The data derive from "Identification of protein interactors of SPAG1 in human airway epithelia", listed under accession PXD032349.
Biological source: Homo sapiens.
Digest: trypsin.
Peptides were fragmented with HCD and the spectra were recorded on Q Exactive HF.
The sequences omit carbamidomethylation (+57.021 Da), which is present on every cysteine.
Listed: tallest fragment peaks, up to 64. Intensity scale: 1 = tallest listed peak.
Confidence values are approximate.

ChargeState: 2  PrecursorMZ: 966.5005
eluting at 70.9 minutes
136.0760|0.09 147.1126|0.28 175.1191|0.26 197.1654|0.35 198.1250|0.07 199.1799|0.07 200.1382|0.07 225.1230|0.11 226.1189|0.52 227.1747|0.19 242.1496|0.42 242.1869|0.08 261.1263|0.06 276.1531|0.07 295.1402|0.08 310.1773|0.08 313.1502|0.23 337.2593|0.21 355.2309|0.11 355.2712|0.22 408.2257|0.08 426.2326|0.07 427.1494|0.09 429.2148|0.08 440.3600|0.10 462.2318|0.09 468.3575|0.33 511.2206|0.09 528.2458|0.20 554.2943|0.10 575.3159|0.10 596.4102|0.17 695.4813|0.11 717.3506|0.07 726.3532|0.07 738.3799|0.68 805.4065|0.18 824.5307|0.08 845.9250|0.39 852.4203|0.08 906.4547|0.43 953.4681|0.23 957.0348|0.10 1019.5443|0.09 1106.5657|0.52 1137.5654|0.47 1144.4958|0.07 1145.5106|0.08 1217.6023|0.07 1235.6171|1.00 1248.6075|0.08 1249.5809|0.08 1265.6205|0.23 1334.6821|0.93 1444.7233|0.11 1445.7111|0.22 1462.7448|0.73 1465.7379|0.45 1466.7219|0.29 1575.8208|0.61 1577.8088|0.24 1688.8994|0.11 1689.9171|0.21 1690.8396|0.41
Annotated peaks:
147.11  y1
310.18  y2
528.25  y3
738.38  y5
852.42  y6
1137.57  y9
1265.62  y10
1465.74  y12
1690.84  y14
845.93  y14 2+
242.15  b2
554.29  b5
511.22  y3-NH3
1248.61  y10-NH3
225.12  b2-NH3
295.14  PQS-H2O internal
313.15  PQS internal
426.23  PQSL internal
429.21  PLW(+31.99) internal
136.08  Imm-Y
Best match: IQPQSLQGDLNPLW(+31.99)YK
Match confidence: 90%
Calculated mass: 1930.9789 Da | Precursor mass error: +3.9 ppm | Source protein: Protein kintoun (DNAAF2, Q9NVR5) | Location: 543-558 | Species: Homo sapiens | Order taken from the database: I1-Q2, P3-Q4, G8-L10, P12-L13